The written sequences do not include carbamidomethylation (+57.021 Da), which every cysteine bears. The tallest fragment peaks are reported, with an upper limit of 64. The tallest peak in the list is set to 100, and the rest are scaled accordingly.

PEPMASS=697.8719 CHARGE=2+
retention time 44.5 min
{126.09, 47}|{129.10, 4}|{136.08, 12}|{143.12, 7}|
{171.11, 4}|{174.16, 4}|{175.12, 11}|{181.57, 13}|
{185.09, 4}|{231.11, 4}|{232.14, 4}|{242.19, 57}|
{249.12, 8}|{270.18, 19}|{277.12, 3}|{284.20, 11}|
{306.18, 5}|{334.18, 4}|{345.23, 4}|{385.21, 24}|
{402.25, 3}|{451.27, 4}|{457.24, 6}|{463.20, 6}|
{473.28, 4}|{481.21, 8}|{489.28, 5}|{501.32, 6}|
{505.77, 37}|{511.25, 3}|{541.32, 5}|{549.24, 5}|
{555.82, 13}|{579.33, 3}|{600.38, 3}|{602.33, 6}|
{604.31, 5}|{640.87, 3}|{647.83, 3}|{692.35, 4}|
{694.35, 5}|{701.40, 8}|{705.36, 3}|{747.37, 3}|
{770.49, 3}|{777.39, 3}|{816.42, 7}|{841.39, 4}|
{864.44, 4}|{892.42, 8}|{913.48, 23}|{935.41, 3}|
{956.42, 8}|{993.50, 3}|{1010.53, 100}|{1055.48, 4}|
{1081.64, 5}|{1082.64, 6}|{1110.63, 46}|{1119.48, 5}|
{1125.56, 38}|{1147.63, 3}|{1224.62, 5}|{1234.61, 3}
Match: K[+42.0106]VDPPDVEQLGR (prob. 0.99)
Calculated monoisotopic mass: 1393.7201 Da; Bond coverage: 11 of 11; Source protein: Mitochondrial FAD-linked sulfhydryl oxidase ERV1 (ERV1, P27882); Residues: 81-92; Organism: Saccharomyces cerevisiae; Order not shown by the fragments: none
Peak assignments: 126.09 imm(K(ac)-NH3), 143.12 a1, 171.11 int LG, 175.12 y1, 232.14 y2, 242.19 a2, 270.18 b2, 345.23 y3, 385.21 b3, 457.24 y8^2+, 473.28 y4, 505.77 y9^2+, 602.33 y5, 604.31 y11-NH3^2+, 701.40 y6, 816.42 y7, 913.48 y8, 993.50 y9-NH3, 1010.53 y9, 1125.56 y10, 1224.62 y11
Probable second peptide in the scan: EFYDM[+15.9949]DQYIR (2+), giving 277.12 b2, 451.27 y3, 579.33 y4, 694.35 y5, 841.39 y6, 956.42 y7, 1119.48 y8

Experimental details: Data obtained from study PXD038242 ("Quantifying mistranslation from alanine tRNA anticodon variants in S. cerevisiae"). The sample was taken from Saccharomyces cerevisiae. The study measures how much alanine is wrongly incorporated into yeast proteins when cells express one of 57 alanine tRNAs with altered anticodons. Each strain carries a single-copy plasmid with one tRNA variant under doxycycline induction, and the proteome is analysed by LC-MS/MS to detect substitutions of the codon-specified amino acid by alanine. Conditions of this sample: material: cells; medium: medium lacking leucine and uracil. Digest: trypsin. The fragmentation method was HCD, and the measurements were made on Orbitrap Eclipse.